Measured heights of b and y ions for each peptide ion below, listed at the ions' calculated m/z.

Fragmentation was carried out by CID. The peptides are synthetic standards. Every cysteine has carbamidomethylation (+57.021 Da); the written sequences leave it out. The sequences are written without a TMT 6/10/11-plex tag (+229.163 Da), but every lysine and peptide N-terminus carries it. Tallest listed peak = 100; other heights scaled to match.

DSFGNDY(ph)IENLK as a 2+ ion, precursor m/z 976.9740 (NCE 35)
peak 865.389 / 100 [b6]
peak 1088.559 / 75 [y6]
peak 1608.751 / 51 [y11]
peak 345.197 / 43 [b1]
peak 603.403 / 42 [y3]
peak 376.276 / 38 [y1]
peak 1374.650 / 34 [y9]
peak 1350.545 / 29 [b9]
peak 732.445 / 27 [y4]
peak 1577.672 / 27 [b11]
peak 579.298 / 26 [b3]
peak 750.362 / 24 [b5]
peak 1203.586 / 21 [y7]
peak 489.360 / 18 [y2]
peak 1221.503 / 18 [b8]
peak 432.229 / 15 [b2]
peak 1464.588 / 15 [b10]
peak 636.319 / 14 [b4]
peak 845.529 / 14 [y5]
peak 1521.719 / 13 [y10]
peak 1108.419 / 12 [b7]
peak 1317.629 / 11 [y8]
peak 602.297 / 2 [y7++]
peak 804.879 / 2 [y11++]

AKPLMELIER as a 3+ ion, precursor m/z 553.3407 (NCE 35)
peak 621.388 / 100 [b7++]
peak 564.846 / 55 [b6++]
peak 677.930 / 42 [b8++]
peak 742.452 / 40 [b9++]
peak 329.736 / 32 [b2++]
peak 530.330 / 21 [y4]
peak 1000.550 / 20 [y8]
peak 434.805 / 19 [b4++]
peak 500.778 / 18 [y8++]
peak 679.407 / 14 [y9++]
peak 175.119 / 12 [y1]
peak 301.207 / 9 [b1]
peak 330.190 / 7 [y5++]
peak 659.372 / 7 [y5]
peak 790.413 / 7 [y6]
peak 658.465 / 5 [b2]
peak 417.246 / 3 [y3]
peak 378.263 / 2 [b3++]
peak 500.325 / 2 [b5++]
peak 903.497 / 2 [y7]
peak 304.162 / 1 [y2]
peak 999.643 / 1 [b5]
peak 1128.685 / 1 [b6]
peak 1241.769 / 1 [b7]

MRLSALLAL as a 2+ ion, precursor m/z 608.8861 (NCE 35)
peak 543.339 / 100 [b8++]
peak 507.820 / 73 [b7++]
peak 451.278 / 21 [b6++]
peak 901.549 / 12 [b6]
peak 1014.633 / 11 [b7]
peak 394.736 / 3 [b5++]
peak 587.376 / 3 [y6]
peak 1085.670 / 3 [b8]
peak 203.139 / 2 [y2]
peak 500.344 / 2 [y5]
peak 788.465 / 2 [b5]
peak 429.307 / 1 [y4]
peak 517.312 / 1 [b2]

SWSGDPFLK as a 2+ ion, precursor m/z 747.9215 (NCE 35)
peak 733.481 / 100 [y4]
peak 762.362 / 94 [b5]
peak 376.276 / 8 [y1]
peak 489.360 / 6 [y2]
peak 590.314 / 5 [b3]
peak 992.561 / 5 [y7]
peak 317.202 / 4 [b1]
peak 503.282 / 4 [b2]
peak 1119.567 / 4 [b8]
peak 647.335 / 3 [b4]
peak 905.529 / 3 [y6]
peak 1006.483 / 3 [b7]
peak 1178.641 / 3 [y8]
peak 636.428 / 1 [y3]
peak 848.508 / 1 [y5]

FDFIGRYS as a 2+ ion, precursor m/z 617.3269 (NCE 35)
peak 492.266 / 100 [b2]
peak 742.388 / 89 [y6]
peak 483.274 / 75 [b6++]
peak 752.418 / 27 [b4]
peak 564.806 / 21 [b7++]
peak 639.334 / 20 [b3]
peak 595.320 / 15 [y5]
peak 857.415 / 15 [y7]
peak 809.440 / 14 [b5]
peak 482.236 / 13 [y4]
peak 377.239 / 8 [b1]
peak 269.113 / 4 [y2]
peak 425.214 / 2 [y3]